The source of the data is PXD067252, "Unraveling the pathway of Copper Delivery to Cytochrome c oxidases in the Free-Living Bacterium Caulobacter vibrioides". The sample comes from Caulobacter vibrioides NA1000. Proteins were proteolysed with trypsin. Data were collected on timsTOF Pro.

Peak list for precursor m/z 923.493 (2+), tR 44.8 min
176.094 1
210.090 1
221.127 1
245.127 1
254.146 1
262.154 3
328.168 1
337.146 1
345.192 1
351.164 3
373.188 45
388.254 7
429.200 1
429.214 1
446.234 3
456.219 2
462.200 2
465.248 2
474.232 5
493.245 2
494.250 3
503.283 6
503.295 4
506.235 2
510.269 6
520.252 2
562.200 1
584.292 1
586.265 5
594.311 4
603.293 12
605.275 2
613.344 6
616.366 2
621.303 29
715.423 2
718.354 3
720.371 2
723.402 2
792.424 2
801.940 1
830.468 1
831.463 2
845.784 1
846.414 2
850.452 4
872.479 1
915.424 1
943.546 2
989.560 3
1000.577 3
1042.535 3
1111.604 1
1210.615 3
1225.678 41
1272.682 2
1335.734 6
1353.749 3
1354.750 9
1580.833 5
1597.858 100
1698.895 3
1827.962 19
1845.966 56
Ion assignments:
  388.25 y4
  503.28 y5
  616.37 y6
  830.47 y8
  943.55 y9
  1000.58 y10
  1225.68 y12
  613.34 y12²⁺
  1353.75 y13
  1597.86 y15
  1698.90 y16
  493.25 b4
  621.30 b5
  718.35 b6
  846.41 b7
  1111.60 y11-NH3
  1335.73 y13-H2O
  1580.83 y15-NH3
  328.17 b3-H2O
  603.29 b5-H2O
  221.13 a2
  465.25 a4
  1845.97 prec
  245.13 internal PF
  373.19 internal PFQ
  474.23 internal TPFQ
Possible sequences:
  FTPFQPQGLDVIDLGAK: almost certain, 99%
Modified residues: none | Monoisotopic mass: 1844.9672 Da | Bond coverage: 11 of 16 | Precursor neutral mass: 1844.971 Da